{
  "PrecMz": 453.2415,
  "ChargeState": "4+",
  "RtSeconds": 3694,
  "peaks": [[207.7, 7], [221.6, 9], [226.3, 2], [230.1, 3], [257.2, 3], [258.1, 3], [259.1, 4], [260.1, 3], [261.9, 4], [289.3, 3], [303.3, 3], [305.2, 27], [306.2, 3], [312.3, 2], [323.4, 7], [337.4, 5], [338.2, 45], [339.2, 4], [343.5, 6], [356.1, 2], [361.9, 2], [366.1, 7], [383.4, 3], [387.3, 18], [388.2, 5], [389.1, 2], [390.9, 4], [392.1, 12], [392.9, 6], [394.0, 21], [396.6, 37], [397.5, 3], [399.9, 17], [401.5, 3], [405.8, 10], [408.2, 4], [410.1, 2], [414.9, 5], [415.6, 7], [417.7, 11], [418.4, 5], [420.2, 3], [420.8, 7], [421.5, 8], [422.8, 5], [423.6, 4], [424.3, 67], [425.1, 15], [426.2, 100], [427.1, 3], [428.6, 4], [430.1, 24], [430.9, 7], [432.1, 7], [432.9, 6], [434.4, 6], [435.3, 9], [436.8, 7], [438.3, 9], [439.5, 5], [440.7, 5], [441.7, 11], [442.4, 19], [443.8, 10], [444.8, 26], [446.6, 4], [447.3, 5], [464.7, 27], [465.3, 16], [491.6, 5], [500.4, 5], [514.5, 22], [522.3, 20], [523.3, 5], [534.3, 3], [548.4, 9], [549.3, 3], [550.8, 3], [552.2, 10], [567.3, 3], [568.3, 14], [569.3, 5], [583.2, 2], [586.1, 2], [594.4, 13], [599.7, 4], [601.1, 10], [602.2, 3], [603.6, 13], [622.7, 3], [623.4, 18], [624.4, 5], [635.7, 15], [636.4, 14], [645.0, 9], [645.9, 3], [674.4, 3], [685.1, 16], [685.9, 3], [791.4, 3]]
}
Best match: [+304.2071]-HYGEHVC[+57.0215]TAK[+304.2071]
Probability correct: 99%
Mods: a TMTpro tag on the N-terminus, carbamidomethylation on C7 and a TMTpro tag on K10; Molecular formula: C67[13C]14H126N18[15N]4O22S; Calculated monoisotopic mass: 1808.9489 Da; Error: -6.6 ppm; Share of listed intensity explained: 21%; Cleavages seen: 7 of 9; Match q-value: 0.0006; Organism: Homo sapiens
Annotated peaks: 522.3: y2, 623.4: y3, 441.7: y5++, 603.6: y8++, 685.1: y9++, 221.6: b1++, 791.4: b4, 464.7: b5++, 514.5: b6++, 645.0: b8++, 396.6: b7+++ or b4++, 594.4: b7++ or y8-H2O++, 523.3: y2 13C, 624.4: y3 13C

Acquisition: The material is from Homo sapiens. Sample conditions: strain: HEK293A; material: cells; extract: streptavidin pulldown of biotinylated proteins; multiplexed conditions: Galphaq(Q209L)-TurboID, Galphaq(wild type)-TurboID, TurboID-CaaX control. The digest was prepared with trypsin. These are CID spectra acquired on Orbitrap Fusion. Fragment m/z values are accurate only to about 0.5.